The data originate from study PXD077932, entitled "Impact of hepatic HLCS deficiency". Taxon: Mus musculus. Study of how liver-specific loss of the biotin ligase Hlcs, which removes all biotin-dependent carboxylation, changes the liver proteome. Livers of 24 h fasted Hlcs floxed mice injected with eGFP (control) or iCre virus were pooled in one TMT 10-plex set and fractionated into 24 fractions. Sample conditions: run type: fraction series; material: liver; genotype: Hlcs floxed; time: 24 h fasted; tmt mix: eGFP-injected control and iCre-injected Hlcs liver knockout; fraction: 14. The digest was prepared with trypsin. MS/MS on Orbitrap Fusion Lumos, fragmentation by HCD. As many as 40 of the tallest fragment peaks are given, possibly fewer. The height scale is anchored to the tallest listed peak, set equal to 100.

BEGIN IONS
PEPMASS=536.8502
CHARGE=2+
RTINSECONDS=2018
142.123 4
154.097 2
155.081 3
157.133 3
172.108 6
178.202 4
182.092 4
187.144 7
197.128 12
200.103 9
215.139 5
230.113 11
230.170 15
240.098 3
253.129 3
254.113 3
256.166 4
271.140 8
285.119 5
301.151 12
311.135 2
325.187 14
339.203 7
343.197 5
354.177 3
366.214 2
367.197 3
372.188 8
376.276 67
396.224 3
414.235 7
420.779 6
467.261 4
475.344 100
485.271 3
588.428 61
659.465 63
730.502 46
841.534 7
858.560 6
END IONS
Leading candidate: LTQAAIVK[TMT6plex]
Probability: 99%
Alternatives: none found
Formula: C46[13C]4H90N11[15N]O13
From protein: Peptidyl-prolyl cis-trans isomerase FKBP5 (Fkbp5, Q64378)
Protein positions: 265-272
Taxon: Mus musculus
Observed mass: 1071.686 Da
Residues whose order the peaks leave open: L1-T2
Peak labels: int QA-CO (172.108); a2 (187.144); b2-H2O (197.128); int QA (200.103); b2 (215.139); int TQ (230.113); whole tag (230.170); int AAI (256.166); int QAA (271.140); int TQA (301.151); b3-H2O (325.187); b3 (343.197); int TQAA (372.188); y1 (376.276); b4-H2O (396.224); b4 (414.235); b5-H2O (467.261); y2 (475.344); b5 (485.271); y3 (588.428); y4 (659.465); y5 (730.502); y6-NH3 (841.534); y6 (858.560)